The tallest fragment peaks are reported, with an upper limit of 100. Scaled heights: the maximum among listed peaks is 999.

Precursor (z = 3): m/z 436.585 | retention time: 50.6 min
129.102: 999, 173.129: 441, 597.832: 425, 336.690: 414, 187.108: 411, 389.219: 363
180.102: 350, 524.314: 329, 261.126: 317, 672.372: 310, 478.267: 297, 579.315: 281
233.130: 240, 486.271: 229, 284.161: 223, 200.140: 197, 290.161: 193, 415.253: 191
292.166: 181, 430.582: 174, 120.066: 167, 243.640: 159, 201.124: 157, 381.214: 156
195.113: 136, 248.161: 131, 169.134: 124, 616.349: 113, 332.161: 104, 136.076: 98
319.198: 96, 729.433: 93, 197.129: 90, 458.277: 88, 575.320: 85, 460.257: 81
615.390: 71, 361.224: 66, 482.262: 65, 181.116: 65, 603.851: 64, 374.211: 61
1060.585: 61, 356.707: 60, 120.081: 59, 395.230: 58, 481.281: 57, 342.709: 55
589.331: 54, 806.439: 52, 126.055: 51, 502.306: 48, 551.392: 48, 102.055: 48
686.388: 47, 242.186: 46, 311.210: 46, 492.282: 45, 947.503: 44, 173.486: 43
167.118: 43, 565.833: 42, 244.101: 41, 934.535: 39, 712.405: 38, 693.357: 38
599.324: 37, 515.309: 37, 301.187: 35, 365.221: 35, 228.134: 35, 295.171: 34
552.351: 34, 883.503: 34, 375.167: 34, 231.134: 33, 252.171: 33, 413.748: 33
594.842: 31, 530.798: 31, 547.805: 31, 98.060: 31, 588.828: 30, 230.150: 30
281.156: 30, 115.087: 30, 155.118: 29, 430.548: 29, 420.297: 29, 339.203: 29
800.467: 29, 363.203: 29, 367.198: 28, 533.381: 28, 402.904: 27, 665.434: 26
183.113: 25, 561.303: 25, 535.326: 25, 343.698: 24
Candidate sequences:
1) IM(ox)LKLNPYAKT [99%]
Modified residues: oxidation on M2
Formula: C60H102N14O16S
Calculated monoisotopic mass: 1306.7319 Da
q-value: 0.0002
Source protein: Large ribosomal subunit protein uL4 (RPL4, P36578)
Location: 324-334
Organism: Homo sapiens
Order taken from the database: none
Fragment ions: y1-H2O at 102.055, y1 at 120.066, imm. Y at 136.076, b2-CH4SO at 197.129, y2-H2O at 230.150, y2-NH3 at 231.134, a2 at 233.130, y2 at 248.161, b2 at 261.126, y5-H2O 2+ at 281.156, y5 2+ at 290.161, y3-H2O at 301.187, y3 at 319.198, PYA internal at 332.161, b6-NH3 2+ at 356.707, YAK internal at 363.203, b6 2+ at 365.221, b3 at 374.211, NPY internal at 375.167, M(ox)LK internal at 389.219, b7 2+ at 413.748, precursor-CH4SO 3+ at 415.253, precursor-H2O 3+ at 430.582, PYAK internal at 460.257, y4 at 482.262, b8-H2O 2+ at 486.271, b4 at 502.306, y9-H2O 2+ at 515.309, y9 2+ at 524.314, b9 2+ at 530.798, b5-CH4SO at 551.392, y5-H2O at 561.303, y10-CH4SO 2+ at 565.833, y5 at 579.315, y10-H2O 2+ at 588.828, b10 2+ at 594.842, y10 2+ at 597.832, b5 at 615.390, b6-CH4SO at 665.434, y6 at 693.357, b6-NH3 at 712.405, b6 at 729.433, y7 at 806.439, y8 at 934.535, b9 at 1060.585

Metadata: Material from Homo sapiens was analysed. Sample conditions: run type: fraction series; strain: SK-N-MC expressing HLA-A*02:01; material: cells; health: Ewing sarcoma; treatment: interferon gamma; dose: 100 IU/mL; time: 24 h; extract: HLA class I peptides (bb7.2 immunoprecipitation); fraction: 1. No protease was added before measurement. Run on Orbitrap Fusion, fragmented with HCD.